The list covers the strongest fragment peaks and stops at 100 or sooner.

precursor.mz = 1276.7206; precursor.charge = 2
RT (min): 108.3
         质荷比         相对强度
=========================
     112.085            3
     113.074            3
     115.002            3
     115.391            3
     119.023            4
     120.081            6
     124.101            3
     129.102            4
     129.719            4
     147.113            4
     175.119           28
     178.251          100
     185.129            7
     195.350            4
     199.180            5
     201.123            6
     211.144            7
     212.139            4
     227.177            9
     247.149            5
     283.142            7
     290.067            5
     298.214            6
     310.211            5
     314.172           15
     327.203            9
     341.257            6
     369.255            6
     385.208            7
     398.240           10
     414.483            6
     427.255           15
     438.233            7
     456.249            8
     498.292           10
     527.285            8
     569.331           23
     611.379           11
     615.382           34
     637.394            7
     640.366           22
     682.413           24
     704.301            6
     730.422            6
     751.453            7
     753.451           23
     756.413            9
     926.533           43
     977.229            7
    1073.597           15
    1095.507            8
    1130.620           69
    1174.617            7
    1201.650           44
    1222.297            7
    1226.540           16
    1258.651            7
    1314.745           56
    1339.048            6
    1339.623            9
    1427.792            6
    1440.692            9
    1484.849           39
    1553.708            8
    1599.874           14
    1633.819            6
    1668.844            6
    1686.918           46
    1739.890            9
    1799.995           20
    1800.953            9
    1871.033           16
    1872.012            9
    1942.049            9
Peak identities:
m/z 175.12: y1
m/z 615.38: y5
m/z 926.53: y8
m/z 1073.60: y9
m/z 1130.62: y10
m/z 1201.65: y11
m/z 1314.75: y12
m/z 1484.85: y14
m/z 1599.87: y15
m/z 1686.92: y16
m/z 1800.00: y17
m/z 1871.03: y18
m/z 1942.05: y19
m/z 227.18: b2
m/z 427.26: b4
m/z 611.38: b6
m/z 682.41: b7
m/z 753.45: b8
m/z 199.18: a2
m/z 185.13: internal AL
m/z 201.12: internal IS
m/z 298.21: internal ILA
m/z 314.17: internal LEA
m/z 327.20: internal ALAA
m/z 385.21: internal EALA
m/z 120.08: immonium F
Call: LLEALAAAISDGILAGFPVDEVLVR (confident)
Mods: none | Theoretical neutral mass: 2551.4261 Da | Precursor mass error: +0.2 ppm | Share of listed intensity explained: 57% | Source protein: 7,8-dihydroneopterin aldolase (Moth_0407, Q2RLE8) | Location: 73-97

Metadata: Sample organism: Moorella thermoacetica ATCC 39073. Digestion protease: trypsin. Acquisition: HCD on Orbitrap Fusion Lumos.